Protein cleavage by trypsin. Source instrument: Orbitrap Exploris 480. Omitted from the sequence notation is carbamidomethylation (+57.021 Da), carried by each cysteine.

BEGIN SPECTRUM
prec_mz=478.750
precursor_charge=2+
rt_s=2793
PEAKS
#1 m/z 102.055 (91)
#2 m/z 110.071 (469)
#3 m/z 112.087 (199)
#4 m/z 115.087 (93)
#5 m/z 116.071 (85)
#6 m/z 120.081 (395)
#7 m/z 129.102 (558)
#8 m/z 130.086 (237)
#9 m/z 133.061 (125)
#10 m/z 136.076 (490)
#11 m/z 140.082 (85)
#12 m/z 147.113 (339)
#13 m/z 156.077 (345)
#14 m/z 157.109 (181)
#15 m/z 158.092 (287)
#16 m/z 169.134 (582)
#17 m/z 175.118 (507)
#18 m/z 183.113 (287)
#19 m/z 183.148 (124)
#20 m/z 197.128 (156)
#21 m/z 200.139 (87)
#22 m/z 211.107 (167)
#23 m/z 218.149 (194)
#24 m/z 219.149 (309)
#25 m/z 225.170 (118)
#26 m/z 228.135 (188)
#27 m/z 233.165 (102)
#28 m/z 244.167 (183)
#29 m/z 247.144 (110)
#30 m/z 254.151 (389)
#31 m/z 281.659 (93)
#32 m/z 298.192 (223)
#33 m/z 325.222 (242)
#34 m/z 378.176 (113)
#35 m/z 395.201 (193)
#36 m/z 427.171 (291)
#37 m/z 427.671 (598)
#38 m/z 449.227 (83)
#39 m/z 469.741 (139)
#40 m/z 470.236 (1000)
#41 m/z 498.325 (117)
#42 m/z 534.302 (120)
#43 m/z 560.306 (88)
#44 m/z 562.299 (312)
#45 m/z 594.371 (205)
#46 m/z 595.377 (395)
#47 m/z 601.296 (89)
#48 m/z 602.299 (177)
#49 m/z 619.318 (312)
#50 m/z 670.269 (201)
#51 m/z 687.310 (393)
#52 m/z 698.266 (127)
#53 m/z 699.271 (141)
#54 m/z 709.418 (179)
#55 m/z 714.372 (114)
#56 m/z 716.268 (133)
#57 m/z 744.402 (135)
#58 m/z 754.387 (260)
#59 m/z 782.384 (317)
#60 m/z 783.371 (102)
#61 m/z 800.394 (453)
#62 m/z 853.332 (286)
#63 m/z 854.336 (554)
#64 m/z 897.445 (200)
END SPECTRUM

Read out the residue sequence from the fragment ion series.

With a charge of 2+, the precursor at m/z 478.750 amounts to 955.485 Da as a neutral molecule.

y series, read from the C-terminus, starting from water plus a proton (19.018):
y1 175.118: +156.100 = R
y3 395.201: +220.083 = maybe G + Y; order not shown
y5 687.310: +292.109 = maybe E + Y; order not shown
y6 800.394: +113.084 = L/I
The whole peptide (MH+) lies 156.10 above the last y ion, matching R

In the b series, reading runs from the N-terminus and begins at a proton (1.007):
b 562.299: +561.292 = an unread stretch
b 619.318: +57.019 = G
b 782.384: +163.066 = Y
Delta mass, final b ion to full peptide (MH+ minus water): 156.10 = R

These singly charged ions give only part of the sequence: RL[292.109 Da]GYR. L stands for leucine or isoleucine, which have the same mass.

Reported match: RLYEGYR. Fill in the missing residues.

YE accounts for the 292.109 gap (calc. 292.106).
Calculated mass 955.488 Da; observed 955.485 Da.

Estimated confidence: 98%
Peaks accounted for: {"175.118": "y1", "395.201": "y3", "687.310": "y5", "800.394": "y6", "562.299": "b4", "619.318": "b5", "782.384": "b6", "157.109": "y1-H2O", "158.092": "y1-NH3", "378.176": "y3-NH3", "783.371": "y6-NH3", "602.299": "b5-NH3", "534.302": "a4", "754.387": "a6", "469.741": "precursor-H2O^2+", "470.236": "precursor-NH3^2+", "102.055": "immonium E", "112.087": "immonium R-NH3", "136.076": "immonium Y"}